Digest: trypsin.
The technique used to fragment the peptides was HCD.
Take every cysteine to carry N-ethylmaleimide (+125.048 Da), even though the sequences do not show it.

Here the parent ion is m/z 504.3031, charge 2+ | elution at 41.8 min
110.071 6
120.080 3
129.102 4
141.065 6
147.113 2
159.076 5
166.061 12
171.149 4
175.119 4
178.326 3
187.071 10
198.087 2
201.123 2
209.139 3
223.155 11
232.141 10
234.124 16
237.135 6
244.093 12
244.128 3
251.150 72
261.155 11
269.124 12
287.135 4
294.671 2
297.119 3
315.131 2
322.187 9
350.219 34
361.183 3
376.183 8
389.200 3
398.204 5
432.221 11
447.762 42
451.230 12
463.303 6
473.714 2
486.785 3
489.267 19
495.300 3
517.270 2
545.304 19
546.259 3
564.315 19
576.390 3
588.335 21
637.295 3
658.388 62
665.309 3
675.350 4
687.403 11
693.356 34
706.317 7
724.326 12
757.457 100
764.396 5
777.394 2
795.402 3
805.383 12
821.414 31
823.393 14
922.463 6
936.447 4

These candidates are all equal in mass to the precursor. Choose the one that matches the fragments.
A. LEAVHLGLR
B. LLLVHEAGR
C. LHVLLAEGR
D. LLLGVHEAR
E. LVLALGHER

Final answer: C, LHVLLAEGR.

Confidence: firm
Interpreted peaks: {"imm H": 110.071, "internal EG-CO": 159.076, "y1": 175.119, "internal EG": 187.071, "internal HV-CO": 209.139, "a2": 223.155, "y2": 232.141, "internal HV": 237.135, "b2": 251.150, "b3": 350.219, "y3": 361.183, "y4": 432.221, "y8++": 447.762, "b4": 463.303, "precursor-H2O++": 495.300, "y5": 545.304, "b5": 576.390, "y6": 658.388, "y7": 757.457}
Likely interfering peptide: LAEHADSVVVLDNK [z=3] - y1 147.113, y2 261.155, y3 376.183, b4 451.230, y4 489.267, y5 588.335, b6 637.295, y6 687.403, b7 724.326, b8 823.393, b9 922.463